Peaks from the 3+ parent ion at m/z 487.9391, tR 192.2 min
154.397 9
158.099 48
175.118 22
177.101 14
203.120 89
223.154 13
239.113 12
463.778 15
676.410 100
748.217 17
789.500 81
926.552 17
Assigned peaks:
175.118	y1
203.120	a2
239.113	int. TH
463.778	y7++
676.410	y5
789.500	y6
926.552	y7
Best candidate: MVGFTHIFQLLR (confidence 0.90)
Chemical formula: C69H108N18O15S; Backbone bonds with an ion: 4 of 11; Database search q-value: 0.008; Observed mass: 1460.795 Da; Residues whose order the peaks leave open: M1-T5, F8-L11

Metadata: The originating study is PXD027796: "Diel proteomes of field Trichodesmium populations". Sample conditions: organism: Trichodesmium; material: colonies of mixed morphology; setting: open ocean surface, subtropical Atlantic; extract: SDS protein extract, tryptic digest. Digestion of the proteins employed trypsin. Instrument: Q Exactive HF.